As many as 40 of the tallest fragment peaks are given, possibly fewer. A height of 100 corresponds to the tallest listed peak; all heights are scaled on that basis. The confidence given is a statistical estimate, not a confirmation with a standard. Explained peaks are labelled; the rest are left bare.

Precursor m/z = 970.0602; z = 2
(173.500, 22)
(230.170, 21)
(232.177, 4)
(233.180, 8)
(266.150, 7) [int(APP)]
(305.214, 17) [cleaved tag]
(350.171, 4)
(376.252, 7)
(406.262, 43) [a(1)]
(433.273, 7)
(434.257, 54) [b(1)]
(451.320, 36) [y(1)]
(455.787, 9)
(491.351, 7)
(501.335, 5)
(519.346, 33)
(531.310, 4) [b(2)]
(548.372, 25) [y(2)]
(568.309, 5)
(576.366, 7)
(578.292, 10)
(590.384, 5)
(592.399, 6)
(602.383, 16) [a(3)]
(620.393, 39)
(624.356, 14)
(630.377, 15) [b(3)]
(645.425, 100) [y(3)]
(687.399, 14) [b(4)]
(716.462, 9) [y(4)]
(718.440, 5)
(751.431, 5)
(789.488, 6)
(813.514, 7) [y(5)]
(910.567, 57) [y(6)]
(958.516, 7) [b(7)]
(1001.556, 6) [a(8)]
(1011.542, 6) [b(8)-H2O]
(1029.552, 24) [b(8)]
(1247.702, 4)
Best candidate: (tmtpro)-EPVGPSSAPPAPPK(tmtpro), 0.99
Mods: a TMTpro tag on the N-terminus and a TMTpro tag on K14; Theoretical neutral mass: 1938.1072 Da; Precursor mass error: -0.7 ppm; Intensity explained: 66%; Taxon: Rattus norvegicus; Observed mass: 1938.106 Da; Order not fixed by the main ion series: P5-S7

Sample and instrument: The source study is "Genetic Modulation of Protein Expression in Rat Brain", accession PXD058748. Source organism: Rattus norvegicus. Sample details: material: whole brain. Peptides were generated by digestion with trypsin. Tandem mass spectra were obtained on Orbitrap Fusion by means of HCD fragmentation.